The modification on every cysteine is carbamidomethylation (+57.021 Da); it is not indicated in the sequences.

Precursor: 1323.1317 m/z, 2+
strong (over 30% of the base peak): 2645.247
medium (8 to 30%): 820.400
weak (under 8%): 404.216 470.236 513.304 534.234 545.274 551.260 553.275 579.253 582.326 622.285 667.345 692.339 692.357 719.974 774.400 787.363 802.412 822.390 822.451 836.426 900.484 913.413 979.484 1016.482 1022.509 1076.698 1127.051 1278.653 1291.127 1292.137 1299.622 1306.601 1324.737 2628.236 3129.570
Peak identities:
404.216,y3
622.285,y5
836.426,y7
1022.509,y9
913.413,y16^2
579.253,b5
692.339,b6
820.400,b7
551.260,a5
1291.127,precursor-64^2
2645.247,precursor
Sequence: FCASLLQPSETLEM(ox)SVTLMSQEK 0.90
Mods: oxidation on M14
Explained intensity: 77%
Bond coverage: 7 of 22
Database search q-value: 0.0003
Measured neutral mass: 2644.249 Da
Order taken from the database: F1-L5, P8-M14, S15-V16, T17-L18, M19-S20, Q21-K23

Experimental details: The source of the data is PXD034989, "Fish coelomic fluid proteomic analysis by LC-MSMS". The proteins underwent trypsin digestion. The spectra were recorded on timsTOF Pro.